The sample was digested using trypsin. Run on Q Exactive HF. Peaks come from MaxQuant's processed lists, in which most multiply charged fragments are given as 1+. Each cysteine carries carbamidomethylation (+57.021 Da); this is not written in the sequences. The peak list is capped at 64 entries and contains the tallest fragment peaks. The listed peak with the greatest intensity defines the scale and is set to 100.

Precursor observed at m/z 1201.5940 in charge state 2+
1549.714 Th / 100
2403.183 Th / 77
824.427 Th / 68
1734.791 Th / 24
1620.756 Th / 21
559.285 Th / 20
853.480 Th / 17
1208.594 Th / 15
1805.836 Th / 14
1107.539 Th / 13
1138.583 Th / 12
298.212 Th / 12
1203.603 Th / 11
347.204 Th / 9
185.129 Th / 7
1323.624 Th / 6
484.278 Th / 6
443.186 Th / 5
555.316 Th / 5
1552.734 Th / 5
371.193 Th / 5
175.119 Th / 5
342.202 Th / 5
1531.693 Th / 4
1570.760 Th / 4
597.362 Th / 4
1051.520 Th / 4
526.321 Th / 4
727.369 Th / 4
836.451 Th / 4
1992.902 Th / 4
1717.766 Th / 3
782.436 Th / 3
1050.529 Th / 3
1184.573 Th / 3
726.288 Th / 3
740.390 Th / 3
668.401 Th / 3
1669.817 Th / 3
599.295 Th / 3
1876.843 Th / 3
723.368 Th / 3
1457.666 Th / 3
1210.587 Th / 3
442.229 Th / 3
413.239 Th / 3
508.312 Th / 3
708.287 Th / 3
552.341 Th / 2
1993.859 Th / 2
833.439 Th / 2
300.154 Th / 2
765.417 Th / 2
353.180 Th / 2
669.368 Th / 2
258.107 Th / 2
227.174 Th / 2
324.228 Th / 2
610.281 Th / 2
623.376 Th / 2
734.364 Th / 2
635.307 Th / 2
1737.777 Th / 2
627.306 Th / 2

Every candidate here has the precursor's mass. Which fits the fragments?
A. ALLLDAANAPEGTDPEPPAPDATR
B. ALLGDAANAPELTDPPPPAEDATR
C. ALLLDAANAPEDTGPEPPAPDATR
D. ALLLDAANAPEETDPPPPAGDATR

Option C. Looking at matched b and y ions, we get 19 for A, 5 for B, 21 for C and 16 for D.

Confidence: high, 98%
Peak annotations: 1549.714 (y15), 824.427 (y8), 1734.791 (y17), 1620.756 (y16), 559.285 (y5), 853.480 (b9), 1208.594 (y12), 1805.836 (y18), 1107.539 (y11), 298.212 (b3), 347.204 (y3), 185.129 (b2), 1323.624 (y13), 371.193 (internal LDAA), 175.119 (y1), 342.202 (internal LLD), 1531.693 (y15-H2O), 597.362 (b6), 526.321 (b5), 727.369 (y7), 836.451 (b9-NH3), 1717.766 (y17-NH3), 782.436 (b8), 1050.529 (y10), 668.401 (b7), 1876.843 (y19), 413.239 (internal LLDA), 508.312 (b5-H2O), 300.154 (internal LDA), 765.417 (b8-NH3), 258.107 (internal DAA), 227.174 (internal LL)